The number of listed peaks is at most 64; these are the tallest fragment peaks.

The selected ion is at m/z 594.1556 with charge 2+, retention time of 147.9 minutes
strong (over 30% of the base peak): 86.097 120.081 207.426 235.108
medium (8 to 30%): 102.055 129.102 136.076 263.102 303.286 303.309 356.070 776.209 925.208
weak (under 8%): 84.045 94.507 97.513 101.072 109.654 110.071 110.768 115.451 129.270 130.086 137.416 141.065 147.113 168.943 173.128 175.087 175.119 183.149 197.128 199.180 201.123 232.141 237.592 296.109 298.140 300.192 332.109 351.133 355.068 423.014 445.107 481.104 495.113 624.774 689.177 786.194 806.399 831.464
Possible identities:
1. DFC(+45.99)SEDC(+45.99)C(+45.99)K - 99%
Elemental formula: C43H66N10O17S6 | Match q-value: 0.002 | From protein: Zinc finger MYM-type protein 2 (Zmym2, Q9CU65) | Location: 747-755 | Organism: Mus musculus | Order not shown by the fragments: D1-F2, E5-D6
What each peak is: 235.108 (a2), 120.081 (immonium F), 925.208 (y7), 263.102 (b2), 129.102 (y1-H2O), 776.209 (y6), 102.055 (immonium E), 445.107 (y3), 147.113 (y1), 84.045 (immonium E-H2O), 296.109 (y2), 481.104 (int C(+45.99)SED), 130.086 (y1-NH3), 689.177 (y5), 332.109 (int SED)

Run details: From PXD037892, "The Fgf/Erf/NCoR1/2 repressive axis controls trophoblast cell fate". Species of origin: Mus musculus. The sample: strain: TSGFP trophoblast stem cell line; material: trophoblast stem cells; genotype: Tbl1x-3xFlag overexpression; treatment: PD0325901; dose: 3 µM; extract: anti-FLAG co-immunoprecipitation of nuclear extract, on-bead digest; method: Q Exactive HF. For digestion, trypsin was used. These are HCD spectra.